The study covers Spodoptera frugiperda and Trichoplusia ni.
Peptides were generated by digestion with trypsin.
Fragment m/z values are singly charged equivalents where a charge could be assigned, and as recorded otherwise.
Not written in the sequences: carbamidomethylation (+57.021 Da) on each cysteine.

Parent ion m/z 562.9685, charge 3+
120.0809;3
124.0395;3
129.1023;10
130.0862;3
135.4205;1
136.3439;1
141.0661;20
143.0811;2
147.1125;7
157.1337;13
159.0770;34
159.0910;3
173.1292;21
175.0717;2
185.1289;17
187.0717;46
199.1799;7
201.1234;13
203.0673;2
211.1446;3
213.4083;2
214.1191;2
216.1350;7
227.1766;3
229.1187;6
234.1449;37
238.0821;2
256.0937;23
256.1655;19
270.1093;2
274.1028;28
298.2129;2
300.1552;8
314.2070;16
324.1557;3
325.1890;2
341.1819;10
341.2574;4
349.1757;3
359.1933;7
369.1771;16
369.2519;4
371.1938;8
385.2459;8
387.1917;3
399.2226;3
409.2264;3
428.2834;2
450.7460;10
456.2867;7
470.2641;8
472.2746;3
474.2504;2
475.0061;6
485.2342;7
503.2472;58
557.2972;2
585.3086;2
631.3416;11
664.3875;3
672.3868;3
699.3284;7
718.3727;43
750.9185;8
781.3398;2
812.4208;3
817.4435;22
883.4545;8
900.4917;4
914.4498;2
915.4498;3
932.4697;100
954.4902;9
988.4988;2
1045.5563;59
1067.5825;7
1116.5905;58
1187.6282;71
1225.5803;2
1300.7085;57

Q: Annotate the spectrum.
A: 147.1125 y1, 234.1449 y2, 349.1757 y3, 503.2472 y5, 631.3416 y6, 718.3727 y7, 817.4435 y8, 409.2264 y8++, 932.4697 y9, 1045.5563 y10, 1116.5905 y11, 1187.6282 y12, 1300.7085 y13, 750.9185 y15++, 187.0717 b2, 274.1028 b3, 387.1917 b4, 129.1023 y1-H2O, 130.0862 y1-NH3, 216.1350 y2-H2O, 485.2342 y5-H2O, 915.4498 y9-NH3, 585.3086 y12-H2O++, 256.0937 b3-H2O, 369.1771 b4-H2O, 159.0770 a2, 359.1933 a4, 557.2972 prec-NH3+++, 143.0811 internal AA, 157.1337 internal LA-CO, 173.1292 internal SL-CO, 175.0717 internal N[+0.9840]S-CO, 185.1289 internal LA, 199.1799 internal LL-CO, 201.1234 internal SL, 203.0673 internal N[+0.9840]S, 227.1766 internal LL, 229.1187 internal ID, 256.1655 internal LAA, 270.1093 internal PGN[+0.9840], 298.2129 internal LLA, 300.1552 internal AID, 314.2070 internal SLL, 369.2519 internal LLAA, 371.1938 internal AAID, 385.2459 internal SLLA, 399.2226 internal AIDV

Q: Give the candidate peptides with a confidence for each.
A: GESLLAAIDVSKPGN[+0.9840]SK
ID confidence: 0.99

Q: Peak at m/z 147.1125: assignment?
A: Ion: y1. m/z: 147.1125. Corresponds to the last residue (K), charge 1+.